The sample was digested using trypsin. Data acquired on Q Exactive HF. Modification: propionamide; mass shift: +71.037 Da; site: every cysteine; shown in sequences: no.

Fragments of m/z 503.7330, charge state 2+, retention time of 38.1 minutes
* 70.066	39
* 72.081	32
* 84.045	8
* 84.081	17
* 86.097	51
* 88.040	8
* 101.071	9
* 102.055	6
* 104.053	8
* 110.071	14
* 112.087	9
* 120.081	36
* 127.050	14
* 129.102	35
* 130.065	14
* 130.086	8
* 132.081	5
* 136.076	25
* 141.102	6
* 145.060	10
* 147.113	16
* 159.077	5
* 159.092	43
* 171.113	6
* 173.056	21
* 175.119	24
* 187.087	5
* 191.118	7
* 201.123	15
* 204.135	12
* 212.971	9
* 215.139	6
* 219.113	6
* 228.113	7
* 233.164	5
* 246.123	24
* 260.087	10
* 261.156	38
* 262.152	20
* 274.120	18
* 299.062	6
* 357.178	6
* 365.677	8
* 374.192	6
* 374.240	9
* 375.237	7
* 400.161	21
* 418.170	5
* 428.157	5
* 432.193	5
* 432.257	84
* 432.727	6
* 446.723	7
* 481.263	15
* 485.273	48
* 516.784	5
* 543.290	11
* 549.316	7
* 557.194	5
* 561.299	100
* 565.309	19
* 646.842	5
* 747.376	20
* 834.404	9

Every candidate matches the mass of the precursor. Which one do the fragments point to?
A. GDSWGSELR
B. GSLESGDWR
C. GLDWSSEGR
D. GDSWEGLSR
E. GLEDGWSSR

Candidate D.

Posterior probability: 99%
What each peak is: immonium E-H2O (84.045), immonium L/I (86.097), immonium D (88.040), immonium E (102.055), immonium R-NH3 (112.087), a2 (145.060), immonium W (159.092), int(GL) (171.113), b2 (173.056), y1 (175.119), int(LS) (201.123), int(SW-CO) (246.123), b3 (260.087), y2 (262.152), int(SW) (274.120), y6-NH3^2+ (365.677), y6^2+ (374.192), y3 (375.237), b4-H2O (428.157), y4 (432.257), y5-H2O (543.290), b5-H2O (557.194), y5 (561.299), y6 (747.376), y7 (834.404)